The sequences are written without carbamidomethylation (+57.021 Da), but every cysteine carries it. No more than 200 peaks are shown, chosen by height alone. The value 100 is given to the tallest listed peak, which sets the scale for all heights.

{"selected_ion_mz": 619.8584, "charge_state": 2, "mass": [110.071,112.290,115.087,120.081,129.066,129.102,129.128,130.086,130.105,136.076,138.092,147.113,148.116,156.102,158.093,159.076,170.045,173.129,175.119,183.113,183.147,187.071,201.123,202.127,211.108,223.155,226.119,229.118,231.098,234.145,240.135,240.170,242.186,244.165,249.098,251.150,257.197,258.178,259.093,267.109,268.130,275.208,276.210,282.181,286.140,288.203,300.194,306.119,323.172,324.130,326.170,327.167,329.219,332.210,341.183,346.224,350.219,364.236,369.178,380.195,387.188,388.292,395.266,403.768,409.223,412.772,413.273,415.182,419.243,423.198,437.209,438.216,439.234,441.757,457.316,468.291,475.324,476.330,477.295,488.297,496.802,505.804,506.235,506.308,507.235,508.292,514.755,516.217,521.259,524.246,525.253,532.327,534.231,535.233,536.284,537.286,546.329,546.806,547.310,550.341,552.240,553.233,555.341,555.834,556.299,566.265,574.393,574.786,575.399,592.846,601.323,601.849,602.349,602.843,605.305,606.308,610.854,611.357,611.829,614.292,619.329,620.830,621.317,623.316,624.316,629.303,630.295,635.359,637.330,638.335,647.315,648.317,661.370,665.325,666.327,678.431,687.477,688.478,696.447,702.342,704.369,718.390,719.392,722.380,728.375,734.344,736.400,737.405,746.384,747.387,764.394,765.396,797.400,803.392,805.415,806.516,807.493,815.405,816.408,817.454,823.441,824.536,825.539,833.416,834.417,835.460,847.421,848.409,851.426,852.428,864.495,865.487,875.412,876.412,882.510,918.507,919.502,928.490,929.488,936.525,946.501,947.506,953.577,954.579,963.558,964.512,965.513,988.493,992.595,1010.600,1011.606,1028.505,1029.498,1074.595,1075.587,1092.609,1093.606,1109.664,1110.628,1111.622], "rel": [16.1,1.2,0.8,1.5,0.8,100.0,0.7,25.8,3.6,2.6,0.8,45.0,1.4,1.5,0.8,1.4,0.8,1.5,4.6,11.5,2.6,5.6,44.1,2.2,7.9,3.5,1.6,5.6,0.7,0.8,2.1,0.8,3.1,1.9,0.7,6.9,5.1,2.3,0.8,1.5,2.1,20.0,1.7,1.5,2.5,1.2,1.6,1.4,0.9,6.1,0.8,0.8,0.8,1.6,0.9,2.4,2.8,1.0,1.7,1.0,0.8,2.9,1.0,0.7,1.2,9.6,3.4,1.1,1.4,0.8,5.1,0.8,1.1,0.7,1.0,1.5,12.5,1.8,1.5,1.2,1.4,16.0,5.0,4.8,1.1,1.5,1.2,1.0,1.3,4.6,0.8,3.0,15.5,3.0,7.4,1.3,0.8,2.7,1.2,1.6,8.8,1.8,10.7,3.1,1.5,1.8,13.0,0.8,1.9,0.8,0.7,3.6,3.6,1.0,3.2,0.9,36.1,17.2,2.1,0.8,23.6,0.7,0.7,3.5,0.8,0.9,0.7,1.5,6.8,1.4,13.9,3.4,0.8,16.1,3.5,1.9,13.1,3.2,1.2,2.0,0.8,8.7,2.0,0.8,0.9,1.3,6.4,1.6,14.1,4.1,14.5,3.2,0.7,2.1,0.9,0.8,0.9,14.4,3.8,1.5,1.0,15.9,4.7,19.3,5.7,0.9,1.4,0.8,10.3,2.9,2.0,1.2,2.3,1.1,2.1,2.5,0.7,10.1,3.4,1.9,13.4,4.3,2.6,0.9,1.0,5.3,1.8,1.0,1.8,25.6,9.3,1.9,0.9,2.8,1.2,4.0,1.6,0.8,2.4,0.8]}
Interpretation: EVGEHLVSIKK
Certainty: 0.99
Modified residues: none
Molecular formula: C55H95N15O17
Mass error: -0.6 ppm
Explained intensity: 76%
Backbone bonds with an ion: 10 of 10
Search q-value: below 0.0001
Protein: Filamin-B (FLNB, O75369)
Protein positions: 1970-1980
What each peak is: 110.071 = immonium H | 129.102 = y1-H2O | 130.086 = y1-NH3 | 130.105 = y1-H2O isotope | 147.113 = y1 | 148.116 = y1 isotope | 159.076 = int GE-CO | 187.071 = int GE | 201.123 = a2 | 202.127 = a2 isotope | 211.108 = b2-H2O | 223.155 = int HL-CO | 229.118 = b2 | 242.186 = int IK | 249.098 = int EH-H2O | 251.150 = int HL | 257.197 = y2-H2O | 258.178 = y2-NH3 | 267.109 = int EH | 268.130 = b3-H2O | 275.208 = y2 | 276.210 = y2 isotope | 282.181 = int LVS-H2O | 286.140 = b3 | 300.194 = int LVS | 306.119 = int GEH-H2O | 324.130 = int GEH | 329.219 = int SIK | 350.219 = int HLV | 380.195 = int EHL | 387.188 = a4 | 388.292 = y3 | 403.768 = y7-H2O^2 | 412.772 = y7^2 | 413.273 = int LVSI | 415.182 = b4 | 423.198 = int VGEH | 457.316 = y4-H2O | 468.291 = y8-H2O^2 | 475.324 = y4 | 476.330 = y4 isotope | 477.295 = y8^2 | 496.802 = y9-H2O^2 | 505.804 = y9^2 | 506.308 = y9^2 isotope | 524.246 = a5 | 525.253 = a5 isotope | 534.231 = b5-H2O | 535.233 = b5-H2O isotope | 546.329 = y10-H2O^2 | 546.806 = b10^2 | 547.310 = b10^2 isotope | 552.240 = b5 | 555.341 = y10^2 | 574.393 = y5 | 575.399 = y5 isotope | 610.854 = precursor-H2O^2 | 611.357 = precursor-H2O^2 isotope | 637.330 = a6 | 638.335 = a6 isotope | 647.315 = b6-H2O | 648.317 = b6-H2O isotope | 665.325 = b6 | 666.327 = b6 isotope | 687.477 = y6 | 688.478 = y6 isotope | 736.400 = a7 | 737.405 = a7 isotope | 746.384 = b7-H2O | 747.387 = b7-H2O isotope | 764.394 = b7 | 765.396 = b7 isotope | 824.536 = y7 | 825.539 = y7 isotope | 833.416 = b8-H2O | 834.417 = b8-H2O isotope | 851.426 = b8 | 852.428 = b8 isotope | 946.501 = b9-H2O | 947.506 = b9-H2O isotope | 953.577 = y8 | 954.579 = y8 isotope | 964.512 = b9 | 965.513 = b9 isotope | 992.595 = y9-H2O | 1010.600 = y9 | 1011.606 = y9 isotope | 1074.595 = b10-H2O | 1092.609 = b10 | 1093.606 = b10 isotope | 1109.664 = y10

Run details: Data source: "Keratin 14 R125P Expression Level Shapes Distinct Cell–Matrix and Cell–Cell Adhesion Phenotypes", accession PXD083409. The material is from Homo sapiens. Experimental condition: material: integrin adhesion complexes from keratinocytes; time: 72 h culture; extract: DTBP-crosslinked integrin adhesion complex isolation, in-gel trypsin digestion. Peptides were produced with trypsin as the protease. The mass spectrometer was Q Exactive HF.